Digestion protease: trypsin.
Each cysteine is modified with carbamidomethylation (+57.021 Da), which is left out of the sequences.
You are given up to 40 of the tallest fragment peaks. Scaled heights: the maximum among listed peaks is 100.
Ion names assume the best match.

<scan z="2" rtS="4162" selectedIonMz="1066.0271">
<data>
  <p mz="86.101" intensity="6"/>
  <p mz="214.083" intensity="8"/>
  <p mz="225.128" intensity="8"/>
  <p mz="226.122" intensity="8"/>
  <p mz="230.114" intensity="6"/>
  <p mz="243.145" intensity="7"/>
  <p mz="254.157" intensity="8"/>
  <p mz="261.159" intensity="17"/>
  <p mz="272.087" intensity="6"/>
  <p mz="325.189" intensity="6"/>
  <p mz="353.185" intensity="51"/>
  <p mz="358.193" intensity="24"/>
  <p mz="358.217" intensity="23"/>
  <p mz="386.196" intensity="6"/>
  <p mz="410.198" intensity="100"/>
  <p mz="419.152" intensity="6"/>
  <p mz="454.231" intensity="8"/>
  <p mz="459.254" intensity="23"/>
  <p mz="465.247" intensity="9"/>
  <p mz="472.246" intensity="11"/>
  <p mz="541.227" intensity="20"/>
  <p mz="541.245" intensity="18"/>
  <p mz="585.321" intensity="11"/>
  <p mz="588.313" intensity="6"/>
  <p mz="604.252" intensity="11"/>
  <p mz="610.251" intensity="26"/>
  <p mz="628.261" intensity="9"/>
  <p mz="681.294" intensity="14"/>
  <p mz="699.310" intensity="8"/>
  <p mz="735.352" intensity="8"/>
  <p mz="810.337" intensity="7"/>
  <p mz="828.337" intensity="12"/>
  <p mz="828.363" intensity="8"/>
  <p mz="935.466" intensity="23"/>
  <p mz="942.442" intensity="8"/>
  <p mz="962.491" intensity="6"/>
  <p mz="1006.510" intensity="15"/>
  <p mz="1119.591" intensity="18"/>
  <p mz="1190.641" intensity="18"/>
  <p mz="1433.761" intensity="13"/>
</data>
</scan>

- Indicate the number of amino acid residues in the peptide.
  Number of residues: 20.

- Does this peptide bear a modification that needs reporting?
  Yes; cyclisation to pyroglutamate on the N-terminus.

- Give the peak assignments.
  y(2) +NK (261.16), y(4) +TP (459.25), y(8) (935.47), y(9) +A (1006.51), y(10) +I (1119.59), y(11) +A (1190.64), b(3) +[Gln->pyro-Glu]-QIQ (353.19), b(4) +G (410.20), b(5) +M (541.25), b(7) +SA (699.31), b(8) +E (828.36), y(2)-H2O (243.15), y(5)-H2O (588.31), b(7)-H2O (681.29), b(8)-H2O (810.34), a(3) (325.19)

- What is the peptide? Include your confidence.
  [Gln->pyro-Glu]-QIQGMSAELAIASLEFTPNK [very strong]

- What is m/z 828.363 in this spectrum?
  The identity of the m/z 828.363 peak is b(8): the first 8 residues (QIQGMSAE), charge 1+.